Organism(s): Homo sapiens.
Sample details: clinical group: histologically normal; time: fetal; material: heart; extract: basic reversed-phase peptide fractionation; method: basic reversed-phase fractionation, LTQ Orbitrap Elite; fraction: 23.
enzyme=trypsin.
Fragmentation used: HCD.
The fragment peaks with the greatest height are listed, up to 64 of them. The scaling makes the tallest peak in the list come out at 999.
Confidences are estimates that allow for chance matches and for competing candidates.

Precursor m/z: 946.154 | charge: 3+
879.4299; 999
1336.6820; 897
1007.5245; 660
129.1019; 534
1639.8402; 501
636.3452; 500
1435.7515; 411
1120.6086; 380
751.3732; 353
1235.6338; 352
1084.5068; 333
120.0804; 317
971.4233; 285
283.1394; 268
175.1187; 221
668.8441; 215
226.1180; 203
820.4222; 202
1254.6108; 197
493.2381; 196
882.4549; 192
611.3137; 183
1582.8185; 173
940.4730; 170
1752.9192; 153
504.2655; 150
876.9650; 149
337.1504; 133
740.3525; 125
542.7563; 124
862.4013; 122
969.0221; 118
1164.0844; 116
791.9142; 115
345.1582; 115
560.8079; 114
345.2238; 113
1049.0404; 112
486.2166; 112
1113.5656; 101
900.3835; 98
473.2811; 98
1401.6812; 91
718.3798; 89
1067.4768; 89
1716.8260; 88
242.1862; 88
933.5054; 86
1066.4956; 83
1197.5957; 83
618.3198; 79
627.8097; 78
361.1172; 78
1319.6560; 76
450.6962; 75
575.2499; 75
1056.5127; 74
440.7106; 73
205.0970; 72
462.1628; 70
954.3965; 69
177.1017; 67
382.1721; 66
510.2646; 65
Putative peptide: [Gln->pyro-Glu]-QVGNKTEC[Carbamidomethyl]ALLGFVTDLKQDYQAVR
How sure: 99%
Mods: cyclisation to pyroglutamate on the N-terminus and carbamidomethylation on C8 | Molecular formula: C124H198N34O40S | Matched intensity: 88% | Source protein: Plasma membrane calcium-transporting ATPase 4 (ATP2B4, P23634) | Location: 530-554 | Neutral mass: 2835.440 Da | Stretches of unproven order: Q1-N4, A23-V24
Peak labels: Imm-F 120.0804, y1 175.1187, int GF-CO 177.1017, int GF 205.0970, int LK 242.1862, int C[Carbamidomethyl]AL 345.1582, y3 345.2238, int EC[Carbamidomethyl]A 361.1172, b4 382.1721, b8^2+ 450.6962, int TEC[Carbamidomethyl]A 462.1628, y4 473.2811, b9^2+ 486.2166, b5-NH3 493.2381, y8^2+ 504.2655, b5 510.2646, b10^2+ 542.7563, y9^2+ 560.8079, b6 611.3137, y10^2+ 618.3198, b12^2+ 627.8097, y5 636.3452, y11^2+ 668.8441, y12^2+ 718.3798, b7 740.3525, y6 751.3732, y13^2+ 791.9142, y14^2+ 820.4222, y7-NH3 862.4013, y15^2+ 876.9650, y7 879.4299, b8 900.3835, y16^2+ 933.5054, precursor-NH3^3+ 940.4730, b9-NH3 954.3965, y17^2+ 969.0221, b9 971.4233, y8 1007.5245, y18^2+ 1049.0404, a10 1056.5127, b10-H2O 1066.4956, b10-NH3 1067.4768, b10 1084.5068, y19^2+ 1113.5656, y9 1120.6086, y20^2+ 1164.0844, b11 1197.5957, y10 1235.6338, b12 1254.6108, y11-NH3 1319.6560, y11 1336.6820, b13 1401.6812, y12 1435.7515, y13 1582.8185, y14 1639.8402, b16 1716.8260, y15 1752.9192